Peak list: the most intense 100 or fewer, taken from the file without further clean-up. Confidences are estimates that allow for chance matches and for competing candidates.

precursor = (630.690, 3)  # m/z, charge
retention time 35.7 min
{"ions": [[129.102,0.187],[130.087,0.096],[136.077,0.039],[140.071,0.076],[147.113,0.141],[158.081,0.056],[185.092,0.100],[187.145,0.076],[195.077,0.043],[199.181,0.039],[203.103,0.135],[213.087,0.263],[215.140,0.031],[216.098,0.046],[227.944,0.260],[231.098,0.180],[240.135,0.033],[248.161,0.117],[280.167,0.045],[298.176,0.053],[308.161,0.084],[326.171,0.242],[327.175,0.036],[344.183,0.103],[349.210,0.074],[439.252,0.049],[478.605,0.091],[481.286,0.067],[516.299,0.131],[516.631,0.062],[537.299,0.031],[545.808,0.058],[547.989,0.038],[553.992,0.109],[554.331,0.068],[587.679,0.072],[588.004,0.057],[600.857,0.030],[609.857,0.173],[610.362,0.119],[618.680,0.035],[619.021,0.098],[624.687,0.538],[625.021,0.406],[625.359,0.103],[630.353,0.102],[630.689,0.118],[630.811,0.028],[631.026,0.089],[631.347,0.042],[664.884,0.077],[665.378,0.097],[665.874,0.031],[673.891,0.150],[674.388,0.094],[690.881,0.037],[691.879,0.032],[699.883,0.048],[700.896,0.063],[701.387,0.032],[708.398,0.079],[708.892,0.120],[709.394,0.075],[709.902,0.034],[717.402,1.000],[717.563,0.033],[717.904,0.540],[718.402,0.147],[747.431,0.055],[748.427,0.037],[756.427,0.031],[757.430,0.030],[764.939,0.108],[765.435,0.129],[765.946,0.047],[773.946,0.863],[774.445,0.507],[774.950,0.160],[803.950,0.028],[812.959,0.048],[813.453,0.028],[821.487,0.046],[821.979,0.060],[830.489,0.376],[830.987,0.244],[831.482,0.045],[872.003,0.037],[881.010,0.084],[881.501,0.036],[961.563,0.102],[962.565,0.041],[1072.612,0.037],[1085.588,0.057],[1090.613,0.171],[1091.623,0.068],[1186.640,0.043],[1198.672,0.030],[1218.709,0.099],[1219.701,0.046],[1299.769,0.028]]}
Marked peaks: y1 147.11 | y2 248.16 | y3 349.21 | y6 747.43 | y8 961.56 | y8^2 481.29 | y9 1090.61 | y9^2 545.81 | y10 1218.71 | y10^2 609.86 | y11^2 673.89 | y12^2 717.40 | y13^2 773.95 | y13^3 516.30 | y14^2 830.49 | y14^3 553.99 | y15^2 881.01 | y15^3 587.68 | b2 231.10 | b3 344.18 | y1-18 129.10 | y1-17 130.09 | y9-18 1072.61 | y9-17^2 537.30 | y10-18^2 600.86 | y11-18^2 664.88 | y11-17^2 665.38 | y12-18^2 708.40 | y12-17^2 708.89 | y13-18^2 764.94 | y13-17^2 765.44 | y14-18^2 821.49 | y14-17^2 821.98 | y15-18^2 872.00 | b2-18 213.09 | b3-18 326.17 | b4-18 439.25 | b14-18^2 812.96 | a2 203.10 | precursor-18^3 624.69 | precursor^3 630.69 | int TI-28 187.15 | int TI 215.14 | int SQ 216.10 | b3-18 isotope 327.18 | y13^3 isotope 516.63 | y14^3 isotope 554.33 | y10^2 isotope 610.36 | precursor-18^3 isotope 625.02 | precursor-18^3 2nd isotope 625.36 | precursor^3 isotope 631.03 | y11-17^2 isotope 665.87 | y11^2 isotope 674.39 | y12-17^2 isotope 709.39 | y12^2 isotope 717.90 | y12^2 2nd isotope 718.40 | y13^2 isotope 774.45 | y13^2 2nd isotope 774.95 | y14^2 isotope 830.99 | y14^2 2nd isotope 831.48 | y8 isotope 962.57 | y9 isotope 1091.62
Hits:
  ETILSQKETIRELTTK, probability 0.99
Monoisotopic mass: 1889.0470 Da
Bond coverage: 12 of 15
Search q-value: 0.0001
Residues the ladder does not order: T9-I10, R11-L13

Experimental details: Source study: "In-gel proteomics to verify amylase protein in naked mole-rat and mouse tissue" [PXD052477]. The study covers Mus musculus and Heterocephalus glaber. Experimental condition: extract: in-gel tryptic digest. Protein cleavage by trypsin. Which instrument and fragmentation? Orbitrap Exploris 480 and HCD.